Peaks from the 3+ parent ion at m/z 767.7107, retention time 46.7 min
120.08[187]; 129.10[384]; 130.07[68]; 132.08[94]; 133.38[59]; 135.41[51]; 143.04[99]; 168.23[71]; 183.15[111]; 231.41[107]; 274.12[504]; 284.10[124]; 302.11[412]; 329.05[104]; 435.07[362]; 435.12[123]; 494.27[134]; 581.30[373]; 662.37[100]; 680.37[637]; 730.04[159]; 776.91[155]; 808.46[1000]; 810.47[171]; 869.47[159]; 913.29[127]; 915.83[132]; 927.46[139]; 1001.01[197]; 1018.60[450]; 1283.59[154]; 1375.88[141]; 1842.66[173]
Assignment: DWFDGKEFSGNPIKVSFATR
Posterior probability: 90%
Mods: none | Taxon: Homo sapiens | Observed mass: 2300.110 Da | Residues the ladder does not order: D1-W2, F3-D4, G5-K6, E7-N11, P12-I13, F17-R20
Interpreted peaks:
120.08  imm. F
274.12  a2
284.10  b2-H2O
302.11  b2
494.27  y4
581.30  y5
680.37  y6
776.91  y14++
808.46  y7
869.47  y16++
1018.60  y9

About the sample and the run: Sampled organism(s): Homo sapiens. MS2 fragmentation method: HCD.